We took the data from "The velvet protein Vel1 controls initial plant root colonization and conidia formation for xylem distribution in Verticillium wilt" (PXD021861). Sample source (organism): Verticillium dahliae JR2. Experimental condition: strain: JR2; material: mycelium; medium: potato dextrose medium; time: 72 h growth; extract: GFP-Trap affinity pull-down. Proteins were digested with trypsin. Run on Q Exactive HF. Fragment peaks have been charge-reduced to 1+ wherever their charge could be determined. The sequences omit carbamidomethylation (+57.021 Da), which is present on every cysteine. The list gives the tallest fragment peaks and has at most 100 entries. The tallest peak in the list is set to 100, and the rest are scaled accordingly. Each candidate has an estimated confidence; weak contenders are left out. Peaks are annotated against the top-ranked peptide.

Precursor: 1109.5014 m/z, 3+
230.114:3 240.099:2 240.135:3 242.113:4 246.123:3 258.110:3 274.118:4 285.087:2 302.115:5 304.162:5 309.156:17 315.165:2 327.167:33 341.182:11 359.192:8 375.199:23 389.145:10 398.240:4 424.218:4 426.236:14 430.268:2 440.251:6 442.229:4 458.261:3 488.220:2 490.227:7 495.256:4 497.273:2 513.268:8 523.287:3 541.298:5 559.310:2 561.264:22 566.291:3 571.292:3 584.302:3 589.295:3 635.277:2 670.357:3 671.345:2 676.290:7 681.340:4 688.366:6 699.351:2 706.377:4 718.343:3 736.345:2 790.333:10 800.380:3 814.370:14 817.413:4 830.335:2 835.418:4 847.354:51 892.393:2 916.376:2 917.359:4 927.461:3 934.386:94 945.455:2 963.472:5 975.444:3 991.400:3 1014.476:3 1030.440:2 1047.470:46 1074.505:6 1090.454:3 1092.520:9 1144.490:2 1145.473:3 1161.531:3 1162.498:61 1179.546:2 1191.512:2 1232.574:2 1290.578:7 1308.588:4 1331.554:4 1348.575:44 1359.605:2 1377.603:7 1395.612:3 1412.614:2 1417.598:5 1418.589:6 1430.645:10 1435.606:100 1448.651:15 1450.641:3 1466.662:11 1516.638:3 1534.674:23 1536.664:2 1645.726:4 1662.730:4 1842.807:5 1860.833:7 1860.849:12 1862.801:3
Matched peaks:
- 304.162: y2 +ER
- 375.199: y3 +A
- 490.227: y4 +D
- 561.264: y5 +A
- 676.290: y6 +D
- 790.333: y7 +N
- 847.354: y8 +G
- 934.386: y9 +S
- 1047.470: y10 +I
- 1162.498: y11 +D
- 1348.575: y12 +W
- 1435.606: y13 +S
- 1534.674: y14 +V
- 1662.730: y15 +Q
- 1860.833: y17 +PT
- 359.192: b4
- 458.261: b5 +V
- 559.310: b6 +T
- 706.377: b7 +F
- 835.418: b8 +E
- 963.472: b9 +Q
- 1092.520: b10 +E
- 1179.546: b11 +S
- 1308.588: b12 +E
- 1466.662: b14 +SA
- 916.376: y9-H2O
- 917.359: y9-NH3
- 1030.440: y10-NH3
- 1144.490: y11-H2O
- 1145.473: y11-NH3
- 1331.554: y12-NH3
- 1417.598: y13-H2O
- 1418.589: y13-NH3
- 240.135: b3-H2O
- 341.182: b4-H2O
- 440.251: b5-H2O
- 541.298: b6-H2O
- 688.366: b7-H2O
- 817.413: b8-H2O
- 1074.505: b10-H2O
- 1161.531: b11-H2O
- 1290.578: b12-H2O
- 1448.651: b14-H2O
- 430.268: a5
- 230.114: internal TQ
- 240.099: internal EQ-H2O
- 246.123: internal SW-CO
- 258.110: internal EQ
- 274.118: internal SW
- 302.115: internal WD
- 309.156: internal PTQ-H2O
- 315.165: internal QVS
- 327.167: internal PTQ
- 389.145: internal SWD
- 426.236: internal PTQV
- 513.268: internal PTQVS
Match: VTGTVTFEQESESAPTQVSWDISGNDADAER
Confidence: 99%
Elemental formula: C139H212N38O57 | Precursor mass error: -1.0 ppm | Explained intensity: 83% | Bond coverage: 24 of 30 | Organism: Verticillium dahliae | Observed mass: 3325.482 Da